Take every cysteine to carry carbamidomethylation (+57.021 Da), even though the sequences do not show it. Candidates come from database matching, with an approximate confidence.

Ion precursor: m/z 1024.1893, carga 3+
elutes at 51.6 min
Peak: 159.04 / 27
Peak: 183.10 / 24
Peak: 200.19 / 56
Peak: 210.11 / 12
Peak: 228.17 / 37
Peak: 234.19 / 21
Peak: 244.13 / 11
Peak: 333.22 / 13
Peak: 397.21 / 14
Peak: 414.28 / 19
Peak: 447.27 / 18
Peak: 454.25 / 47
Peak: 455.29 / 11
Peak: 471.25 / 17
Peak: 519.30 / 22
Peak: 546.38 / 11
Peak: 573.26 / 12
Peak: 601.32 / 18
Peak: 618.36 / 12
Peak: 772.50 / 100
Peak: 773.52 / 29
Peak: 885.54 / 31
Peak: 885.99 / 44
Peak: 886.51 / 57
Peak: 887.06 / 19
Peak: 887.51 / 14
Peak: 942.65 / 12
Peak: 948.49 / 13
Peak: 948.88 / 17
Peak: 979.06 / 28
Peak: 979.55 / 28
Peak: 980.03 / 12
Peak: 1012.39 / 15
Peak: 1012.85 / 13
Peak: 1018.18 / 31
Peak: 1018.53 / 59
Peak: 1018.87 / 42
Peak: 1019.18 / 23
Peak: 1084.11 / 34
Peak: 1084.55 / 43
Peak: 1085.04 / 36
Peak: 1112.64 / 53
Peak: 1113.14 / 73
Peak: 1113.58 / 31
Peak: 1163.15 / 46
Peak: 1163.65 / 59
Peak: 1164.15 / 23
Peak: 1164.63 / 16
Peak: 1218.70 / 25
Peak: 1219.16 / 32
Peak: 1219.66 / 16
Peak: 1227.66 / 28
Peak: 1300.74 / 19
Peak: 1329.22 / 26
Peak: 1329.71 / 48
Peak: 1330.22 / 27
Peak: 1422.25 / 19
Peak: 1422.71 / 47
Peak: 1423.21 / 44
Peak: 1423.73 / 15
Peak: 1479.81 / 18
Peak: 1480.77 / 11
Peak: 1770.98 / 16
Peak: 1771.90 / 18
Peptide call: QVWGFQTGPLWGAYSEQIHLPEVNVSK
Assignment confidence: near certain, 99%
PTMs: none
Calculated monoisotopic mass: 3069.5349 Da
Precursor error: +3.7 ppm
Share of listed intensity explained: 50%
Backbone bonds with an ion: 16 of 26
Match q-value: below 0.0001
Taxon: Nitrosopumilus maritimus
Measured neutral mass: 3069.546 Da
Residues whose order the peaks leave open: Q1-V2, P9-L10, G12-Y14, S15-H19, P21-E22, S26-K27
Ion assignments:
  159.04 W immonium
  200.19 a2
  210.11 b2-H2O
  228.17 b2
  234.19 y2
  333.22 y3
  397.21 b3-NH3
  414.28 b3
  447.27 y4
  454.25 b4-NH3
  455.29 b4-NH3 isotope
  471.25 b4
  546.38 y5
  601.32 b5-NH3
  618.36 b5
  772.50 y7
  773.52 y7 isotope
  885.54 y8
  885.99 y16 2+
  948.88 y25 3+
  979.06 y17 2+
  1018.53 precursor-H2O 3+
  1084.11 y19 2+
  1112.64 y20 2+
  1163.15 y21 2+
  1300.74 b11 or y23 2+
  1329.22 y24 2+
  1422.25 y25 2+
  1479.81 y13
  1480.77 y13 isotope
  1770.98 y16
  1771.90 y16 isotope

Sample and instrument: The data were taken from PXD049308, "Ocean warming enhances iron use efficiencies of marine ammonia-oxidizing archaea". Sample source (organism): Nitrosopumilus maritimus SCM1. Experimental condition: strain: SCM1; material: whole cells; medium: trace metal clean medium with 1 mM ammonia. Proteins were cut into peptides with trypsin. Instrument | Orbitrap Fusion. Fragments were measured at unit resolution, so match them within 0.5 m/z.